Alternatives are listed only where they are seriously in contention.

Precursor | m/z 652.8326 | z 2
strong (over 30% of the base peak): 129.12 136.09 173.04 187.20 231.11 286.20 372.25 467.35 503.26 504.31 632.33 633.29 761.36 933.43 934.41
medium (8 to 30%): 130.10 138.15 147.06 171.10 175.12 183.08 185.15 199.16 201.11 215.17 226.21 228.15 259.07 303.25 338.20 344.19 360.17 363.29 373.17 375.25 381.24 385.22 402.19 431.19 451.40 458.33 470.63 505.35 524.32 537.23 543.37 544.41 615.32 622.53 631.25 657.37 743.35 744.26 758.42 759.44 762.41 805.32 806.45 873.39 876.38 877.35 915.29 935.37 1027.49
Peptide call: (-nh3)-QFLGDEETVRK, 99%
Mods: ammonia loss on the N-terminus | Molecular formula: C57H89N15O20 | Calculated monoisotopic mass: 1303.6408 Da | Explained intensity: 45% | Protein's organism: Rattus norvegicus | Observed mass: 1303.651 Da | Order not shown by the fragments: Q1-F2
Fragment annotation:
147.06 y1
303.25 y2
402.19 y3
503.26 y4
632.33 y5
761.36 y6
381.24 y6²⁺
876.38 y7
933.43 y8
467.35 y8²⁺
259.07 b2
372.25 b3
129.12 y1-H2O
385.22 y3-NH3
615.32 y5-NH3
743.35 y6-H2O
231.11 a2
344.19 a3
373.17 b3 isotope
762.41 y6 isotope
877.35 y7 isotope
934.41 y8 isotope

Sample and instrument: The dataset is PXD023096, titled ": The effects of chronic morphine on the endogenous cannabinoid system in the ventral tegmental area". The sample originates from Rattus norvegicus. The sample: strain: Sprague Dawley; material: ventral tegmental area tissue; extract: RIPA lysate, SDS-PAGE in-gel trypsin digest. What were the spectra measured on? Orbitrap Fusion Lumos. Expect fragment mass errors of up to 0.5 m/z.